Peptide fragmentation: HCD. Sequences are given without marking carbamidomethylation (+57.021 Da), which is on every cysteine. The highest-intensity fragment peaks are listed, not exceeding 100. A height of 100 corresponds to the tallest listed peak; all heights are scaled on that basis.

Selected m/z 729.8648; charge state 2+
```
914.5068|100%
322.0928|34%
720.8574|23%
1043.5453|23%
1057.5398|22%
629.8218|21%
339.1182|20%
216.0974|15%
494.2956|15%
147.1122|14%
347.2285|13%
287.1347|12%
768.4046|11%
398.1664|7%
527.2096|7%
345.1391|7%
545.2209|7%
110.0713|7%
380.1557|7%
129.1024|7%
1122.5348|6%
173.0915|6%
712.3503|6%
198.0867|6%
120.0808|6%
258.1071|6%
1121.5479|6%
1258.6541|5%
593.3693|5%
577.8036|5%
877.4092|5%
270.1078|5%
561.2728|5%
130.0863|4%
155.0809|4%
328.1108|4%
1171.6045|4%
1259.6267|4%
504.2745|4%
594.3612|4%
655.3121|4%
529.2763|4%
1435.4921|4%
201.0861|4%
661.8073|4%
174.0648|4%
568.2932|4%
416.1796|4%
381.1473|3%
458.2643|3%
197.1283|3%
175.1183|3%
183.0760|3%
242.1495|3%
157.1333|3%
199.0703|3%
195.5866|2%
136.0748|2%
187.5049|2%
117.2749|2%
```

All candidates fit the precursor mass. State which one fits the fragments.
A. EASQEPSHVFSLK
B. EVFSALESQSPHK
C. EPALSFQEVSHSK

EASQEPSHVFSLK, candidate A. Matching the b and y ions to the spectrum gives 12 for A, 1 for B and 1 for C.

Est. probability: 0.99
Peak annotations: immonium H (110.07); immonium F (120.08); y1-H2O+ (129.10); y1-NH3+ (130.09); y1+ (147.11); a2+ (173.09); b2-H2O+ (183.08); internal-SQ-H2O (198.09); b2+ (201.09); internal-SQ (216.10); internal-QE (258.11); b3-H2O+ (270.11); internal-ASQ (287.13); internal-SQE (345.14); y3+ (347.23); b4-H2O+ (398.17); b4+ (416.18); y4+ (494.30); b5-H2O+ (527.21); b5+ (545.22); y5+ (593.37); y11++ (629.82); precursor-H2O++ (720.86); y8+ (914.51); y9+ (1043.55); y10+ (1171.60); y11+ (1258.65)